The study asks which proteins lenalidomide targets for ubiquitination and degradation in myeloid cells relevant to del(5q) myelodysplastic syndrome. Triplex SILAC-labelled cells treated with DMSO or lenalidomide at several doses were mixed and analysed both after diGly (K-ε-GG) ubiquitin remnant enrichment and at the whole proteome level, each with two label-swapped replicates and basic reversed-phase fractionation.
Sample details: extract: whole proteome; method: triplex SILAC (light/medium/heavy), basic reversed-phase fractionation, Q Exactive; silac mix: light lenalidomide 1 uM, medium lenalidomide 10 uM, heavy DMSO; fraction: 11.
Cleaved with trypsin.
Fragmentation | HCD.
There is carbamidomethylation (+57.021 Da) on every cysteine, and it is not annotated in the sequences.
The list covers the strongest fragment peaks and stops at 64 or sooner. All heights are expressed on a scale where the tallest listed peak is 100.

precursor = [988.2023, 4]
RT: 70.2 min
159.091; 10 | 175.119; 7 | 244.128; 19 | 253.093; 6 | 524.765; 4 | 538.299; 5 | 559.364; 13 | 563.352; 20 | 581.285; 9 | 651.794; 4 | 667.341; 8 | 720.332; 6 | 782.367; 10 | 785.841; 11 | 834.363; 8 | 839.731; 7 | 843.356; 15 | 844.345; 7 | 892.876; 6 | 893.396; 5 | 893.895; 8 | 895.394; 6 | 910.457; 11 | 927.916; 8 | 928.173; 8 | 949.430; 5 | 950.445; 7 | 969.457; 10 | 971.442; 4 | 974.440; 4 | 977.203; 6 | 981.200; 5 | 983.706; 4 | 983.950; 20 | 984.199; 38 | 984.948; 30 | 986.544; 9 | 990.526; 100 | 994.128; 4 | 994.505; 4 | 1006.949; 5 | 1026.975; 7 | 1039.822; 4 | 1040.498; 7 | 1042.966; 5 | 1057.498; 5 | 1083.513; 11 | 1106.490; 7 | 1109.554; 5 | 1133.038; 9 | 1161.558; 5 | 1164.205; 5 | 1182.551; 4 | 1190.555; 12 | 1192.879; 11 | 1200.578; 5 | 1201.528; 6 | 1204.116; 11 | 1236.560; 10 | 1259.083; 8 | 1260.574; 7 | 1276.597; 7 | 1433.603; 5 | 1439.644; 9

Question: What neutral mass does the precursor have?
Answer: M = (m/z − 1.00728) × 4 = 3948.780 Da.

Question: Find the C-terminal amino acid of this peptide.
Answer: Residue: arginine (R).

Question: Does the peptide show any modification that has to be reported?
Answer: Negative.

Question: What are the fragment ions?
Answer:
| m/z | ion |
|---|---|
| 159.091 | immonium W |
| 175.119 | y1 |
| 244.128 | b3 |
| 253.093 | int DH |
| 538.299 | y4 |
| 581.285 | y9(2+) |
| 651.794 | b12(2+) |
| 667.341 | y5 |
| 720.332 | y11(2+) |
| 782.367 | y6 |
| 785.841 | b14(2+) |
| 834.363 | b8 |
| 839.731 | y20(3+) |
| 843.356 | b15(2+) |
| 892.876 | b16(2+) |
| 910.457 | y7 |
| 949.430 | b17(2+) |
| 969.457 | y15(2+) |
| 983.706 | p-18(4+) |
| 983.950 | p-17(4+) |
| 984.199 | p-17(4+)+i |
| 1006.949 | b18(2+) |
| 1026.975 | y16(2+) |
| 1083.513 | y17(2+) |
| 1106.490 | b20(2+) |
| 1133.038 | y18(2+) |
| 1161.558 | y9 |
| 1190.555 | y19(2+) |
| 1201.528 | b11 |
| 1259.083 | y20(2+) |
| 1276.597 | y10 |
| 1433.603 | b13 |
| 1439.644 | y11 |

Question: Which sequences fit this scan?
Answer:
- SGVMSEKDHMVTMHDVLDAQWLYDNHKDESYLR: 0.99

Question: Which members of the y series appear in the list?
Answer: y1, y4, y5, y6, y7, y9, y10, y11, y15, y16, y17, y18, y19 and y20.

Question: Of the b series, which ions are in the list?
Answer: b3, b8, b11, b12, b13, b14, b15, b16, b17, b18 and b20.